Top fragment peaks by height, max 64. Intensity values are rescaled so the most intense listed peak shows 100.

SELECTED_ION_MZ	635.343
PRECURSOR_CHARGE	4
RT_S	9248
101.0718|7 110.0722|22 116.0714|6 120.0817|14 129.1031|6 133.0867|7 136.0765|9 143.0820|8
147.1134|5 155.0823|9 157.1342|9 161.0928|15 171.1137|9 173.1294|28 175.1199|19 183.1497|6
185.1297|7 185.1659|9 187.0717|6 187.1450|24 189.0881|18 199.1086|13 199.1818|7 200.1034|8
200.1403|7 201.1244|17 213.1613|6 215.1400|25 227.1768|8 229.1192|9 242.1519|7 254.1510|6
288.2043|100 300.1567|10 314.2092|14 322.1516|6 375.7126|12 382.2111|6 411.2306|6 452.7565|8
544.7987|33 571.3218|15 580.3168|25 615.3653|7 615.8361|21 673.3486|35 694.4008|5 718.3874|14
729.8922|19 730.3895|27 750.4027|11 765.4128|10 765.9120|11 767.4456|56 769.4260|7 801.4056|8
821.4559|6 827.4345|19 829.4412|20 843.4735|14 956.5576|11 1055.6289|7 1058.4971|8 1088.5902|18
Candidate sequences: {"TSPTPGVGALGAALDAAPSHPVPADLR": 0.99}
Mods: none | Elemental formula: C111H180N32O36 | Monoisotopic mass: 2537.3238 Da | Backbone bonds with an ion: 13 of 26 | Protein match: Long-chain fatty acid transport protein 5 (SLC27A5, Q9Y2P5) | Neutral mass: 2537.343 Da | Residues the ladder does not order: T1-S2, P3-L10, G11-A12, P18-S19, P21-V22, P23-D25
Fragment ions:
288.20,y2
767.45,y7
673.35,y13^2
544.80,y10^2
730.39,y14^2+i
580.32,y11^2
110.07,imm H
615.84,y12^2
829.44,y17^2
729.89,y14^2
175.12,y1
189.09,b2
1088.59,y10
201.12,int LD-28
161.09,a2
571.32,y5
199.11,int PT
375.71,y7-17^2
765.91,y15^2+i
300.16,int ALD
765.41,y15^2
229.12,int LD
171.11,int LG
157.13,int AL-28
155.08,int PG
452.76,y8^2
143.08,int AA
200.10,int GAA
185.13,int AL
242.15,int GAL
254.15,int PGV
322.15,int PSH
382.21,int PGVGA
187.07,int DA

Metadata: The sample was obtained from Homo sapiens. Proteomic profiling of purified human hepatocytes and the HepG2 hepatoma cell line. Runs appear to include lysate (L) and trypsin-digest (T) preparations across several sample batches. The sample: method: Q Exactive, LC-MS/MS. Fragmentation method: HCD.